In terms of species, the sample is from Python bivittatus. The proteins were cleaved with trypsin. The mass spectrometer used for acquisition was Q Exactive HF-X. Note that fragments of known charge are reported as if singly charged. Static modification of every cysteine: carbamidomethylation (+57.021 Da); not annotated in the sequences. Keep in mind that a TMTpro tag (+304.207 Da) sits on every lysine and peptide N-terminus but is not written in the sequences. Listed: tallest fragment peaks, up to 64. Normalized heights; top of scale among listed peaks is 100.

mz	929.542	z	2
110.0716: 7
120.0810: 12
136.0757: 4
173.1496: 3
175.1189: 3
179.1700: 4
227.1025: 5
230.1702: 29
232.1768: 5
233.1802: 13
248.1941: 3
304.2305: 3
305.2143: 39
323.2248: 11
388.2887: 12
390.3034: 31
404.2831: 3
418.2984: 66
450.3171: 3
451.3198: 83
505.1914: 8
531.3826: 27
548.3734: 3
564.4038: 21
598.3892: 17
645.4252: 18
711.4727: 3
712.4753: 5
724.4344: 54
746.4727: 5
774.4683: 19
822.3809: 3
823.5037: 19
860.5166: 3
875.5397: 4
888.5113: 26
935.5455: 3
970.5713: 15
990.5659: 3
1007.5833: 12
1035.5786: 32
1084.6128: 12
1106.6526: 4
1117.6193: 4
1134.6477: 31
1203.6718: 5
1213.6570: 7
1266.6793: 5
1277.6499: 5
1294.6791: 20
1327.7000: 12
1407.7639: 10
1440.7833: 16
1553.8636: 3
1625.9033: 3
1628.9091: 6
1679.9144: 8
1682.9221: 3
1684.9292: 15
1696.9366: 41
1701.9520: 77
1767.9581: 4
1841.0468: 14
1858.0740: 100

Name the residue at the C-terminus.
It is lysine (K).

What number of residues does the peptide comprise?
Number of residues: 10.

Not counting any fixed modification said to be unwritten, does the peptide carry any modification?
The answer is no.

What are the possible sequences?
ILNENFVCIK (prob. 99%)

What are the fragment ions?
Imm-F at 120.08, intact tag at 305.21, a1 at 390.30, b1 at 418.30, y1 at 451.32, b2 at 531.38, y2 at 564.40, b3 at 645.43, y3 at 724.43, a4 at 746.47, b4 at 774.47, y4 at 823.50, a5 at 860.52, b5 at 888.51, y5 at 970.57, a6 at 1007.58, b6 at 1035.58, y6 at 1084.61, a7 at 1106.65, b7-NH3 at 1117.62, b7 at 1134.65, y7 at 1213.66, a8 at 1266.68, b8-NH3 at 1277.65, b8 at 1294.68, y8 at 1327.70, b9 at 1407.76, y9 at 1440.78, prec at 1858.07